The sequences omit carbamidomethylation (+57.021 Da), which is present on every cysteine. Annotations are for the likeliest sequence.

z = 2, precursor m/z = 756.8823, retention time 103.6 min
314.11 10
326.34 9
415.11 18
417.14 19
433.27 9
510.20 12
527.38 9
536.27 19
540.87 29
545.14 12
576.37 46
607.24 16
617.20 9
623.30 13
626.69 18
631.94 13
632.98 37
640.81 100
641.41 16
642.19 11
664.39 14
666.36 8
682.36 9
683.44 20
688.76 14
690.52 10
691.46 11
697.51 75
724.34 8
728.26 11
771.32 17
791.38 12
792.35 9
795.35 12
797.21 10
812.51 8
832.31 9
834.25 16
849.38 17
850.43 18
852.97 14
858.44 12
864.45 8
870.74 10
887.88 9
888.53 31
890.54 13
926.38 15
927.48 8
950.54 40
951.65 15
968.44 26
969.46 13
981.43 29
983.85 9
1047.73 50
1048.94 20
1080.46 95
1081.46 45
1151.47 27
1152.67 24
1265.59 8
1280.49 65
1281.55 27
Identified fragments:
415.11	y4-H2O
417.14	b3
433.27	y4
545.14	b4
576.37	b10^2
632.98	y11-H2O^2
640.81	b11^2
642.19	b5
697.51	b12^2
724.34	y7-H2O
771.32	b6
968.44	y9
969.46	y9 M+1
981.43	b8
1080.46	b9
1081.46	b9 M+1
1151.47	b10
1265.59	y11-NH3
1280.49	b11
1281.55	b11 M+1
Putative peptide: DDWKPEPLVAELT - confident
Molecular formula: C69H105N15O23
Precursor mass error: -0.5 ppm
Matched intensity: 51%
Bonds covered: 9 of 12
Protein: Serine palmitoyltransferase 1 (lcb1, O59682)
Position in protein: 89-101
Precursor neutral mass: 1511.750 Da
Order taken from the database: D1-W3, P7-L8

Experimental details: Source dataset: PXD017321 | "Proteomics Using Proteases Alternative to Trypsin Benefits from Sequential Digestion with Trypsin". Taxonomy: Schizosaccharomyces pombe OY26. Sample details: strain: oy26; material: whole cell lysate; extract: in-gel digest with AspN. Digestion enzyme: Asp-N. Spectra from LTQ Orbitrap Elite, fragmentation method CID. Fragments were measured at unit resolution, so match them within 0.5 m/z.